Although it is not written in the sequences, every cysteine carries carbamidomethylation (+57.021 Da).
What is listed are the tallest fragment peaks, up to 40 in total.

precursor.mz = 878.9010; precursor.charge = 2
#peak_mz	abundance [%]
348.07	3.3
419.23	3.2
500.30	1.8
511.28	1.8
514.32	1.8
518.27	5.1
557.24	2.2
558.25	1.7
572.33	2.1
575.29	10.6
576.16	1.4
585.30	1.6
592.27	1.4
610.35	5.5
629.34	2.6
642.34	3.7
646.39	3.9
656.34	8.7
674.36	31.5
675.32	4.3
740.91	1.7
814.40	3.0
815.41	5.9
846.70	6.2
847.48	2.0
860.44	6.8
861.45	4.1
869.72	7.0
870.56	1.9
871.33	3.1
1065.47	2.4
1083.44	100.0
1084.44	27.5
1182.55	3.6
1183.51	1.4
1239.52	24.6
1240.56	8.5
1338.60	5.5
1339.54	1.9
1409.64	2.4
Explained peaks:
514.32 → y6
642.34 → y7
814.40 → y9
871.33 → y10
1083.44 → y12
1182.55 → y13
1239.52 → y14
1338.60 → y15
1409.64 → y16
348.07 → b3
419.23 → b4
518.27 → b5
575.29 → b6
674.36 → b7
1065.47 → y12-H2O
500.30 → b5-H2O
557.24 → b6-H2O
656.34 → b7-H2O
646.39 → a7
576.16 → b6+i
675.32 → b7+i
1084.44 → y12+i
1183.51 → y13+i
1240.56 → y14+i
Ranked matches: {"M(ox)EAAVGVPDGGDQGGAGPR": "99%"}
Error: +1.6 ppm
Explained intensity: 83%
Bonds covered: 9 of 18
Measured neutral mass: 1755.787 Da

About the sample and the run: Experimental condition: run type: standard; material: synthetic tryptic peptide pool. The instrument in this experiment was Orbitrap Fusion ETD; ions were fragmented by CID. MS2 resolution: low (0.5 m/z tolerance). Source: synthetic peptides.